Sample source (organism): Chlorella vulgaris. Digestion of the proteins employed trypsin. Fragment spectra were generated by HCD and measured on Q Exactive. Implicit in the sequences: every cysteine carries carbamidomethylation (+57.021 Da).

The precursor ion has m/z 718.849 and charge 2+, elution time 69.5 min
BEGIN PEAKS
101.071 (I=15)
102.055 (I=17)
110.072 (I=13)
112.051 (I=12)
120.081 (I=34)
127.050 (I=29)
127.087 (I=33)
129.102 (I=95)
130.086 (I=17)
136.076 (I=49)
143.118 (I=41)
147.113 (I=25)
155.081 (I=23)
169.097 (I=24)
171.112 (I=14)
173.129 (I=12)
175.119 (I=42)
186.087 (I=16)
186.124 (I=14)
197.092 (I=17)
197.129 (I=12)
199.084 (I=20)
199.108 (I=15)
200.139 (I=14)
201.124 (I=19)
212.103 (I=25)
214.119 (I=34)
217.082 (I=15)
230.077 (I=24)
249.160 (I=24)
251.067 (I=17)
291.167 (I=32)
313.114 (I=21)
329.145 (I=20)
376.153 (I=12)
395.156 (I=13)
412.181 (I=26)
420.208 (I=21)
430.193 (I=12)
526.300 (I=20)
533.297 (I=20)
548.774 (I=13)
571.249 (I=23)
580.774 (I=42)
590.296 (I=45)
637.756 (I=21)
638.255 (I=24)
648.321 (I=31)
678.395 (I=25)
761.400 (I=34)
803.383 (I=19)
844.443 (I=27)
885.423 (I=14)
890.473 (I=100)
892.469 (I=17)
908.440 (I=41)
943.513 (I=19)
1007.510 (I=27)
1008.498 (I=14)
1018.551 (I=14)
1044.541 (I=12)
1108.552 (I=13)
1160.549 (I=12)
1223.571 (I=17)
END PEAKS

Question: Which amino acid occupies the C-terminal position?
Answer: It is lysine (K).

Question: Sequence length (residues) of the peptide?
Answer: Residue count: 13.

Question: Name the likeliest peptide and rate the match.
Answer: {"VNDTVM(ox)LDLESGK": "almost certain"}

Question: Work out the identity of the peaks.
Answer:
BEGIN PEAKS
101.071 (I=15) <?>
102.055 (I=17) <imm(E)>
110.072 (I=13) <?>
112.051 (I=12) <?>
120.081 (I=34) <?>
127.050 (I=29) <?>
127.087 (I=33) <?>
129.102 (I=95) <y1-H2O+>
130.086 (I=17) <y1-NH3+>
136.076 (I=49) <?>
143.118 (I=41) <?>
147.113 (I=25) <y1+>
155.081 (I=23) <?>
169.097 (I=24) <?>
171.112 (I=14) <?>
173.129 (I=12) <?>
175.119 (I=42) <?>
186.087 (I=16) <?>
186.124 (I=14) <a2+>
197.092 (I=17) <b2-NH3+>
197.129 (I=12) <?>
199.084 (I=20) <?>
199.108 (I=15) <?>
200.139 (I=14) <?>
201.124 (I=19) <?>
212.103 (I=25) <?>
214.119 (I=34) <b2+>
217.082 (I=15) <?>
230.077 (I=24) <?>
249.160 (I=24) <?>
251.067 (I=17) <?>
291.167 (I=32) <y3+>
313.114 (I=21) <?>
329.145 (I=20) <b3+>
376.153 (I=12) <int. M(ox)LD>
395.156 (I=13) <?>
412.181 (I=26) <b4-H2O+>
420.208 (I=21) <y4+>
430.193 (I=12) <b4+>
526.300 (I=20) <?>
533.297 (I=20) <y5+>
548.774 (I=13) <?>
571.249 (I=23) <?>
580.774 (I=42) <?>
590.296 (I=45) <?>
637.756 (I=21) <?>
638.255 (I=24) <?>
648.321 (I=31) <y6+>
678.395 (I=25) <?>
761.400 (I=34) <y7+>
803.383 (I=19) <?>
844.443 (I=27) <y8-CH4SO+>
885.423 (I=14) <?>
890.473 (I=100) <?>
892.469 (I=17) <?>
908.440 (I=41) <y8+>
943.513 (I=19) <y9-CH4SO+>
1007.510 (I=27) <y9+>
1008.498 (I=14) <?>
1018.551 (I=14) <?>
1044.541 (I=12) <?>
1108.552 (I=13) <y10+>
1160.549 (I=12) <?>
1223.571 (I=17) <y11+>
END PEAKS

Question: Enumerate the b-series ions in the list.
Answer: b2, b3 and b4.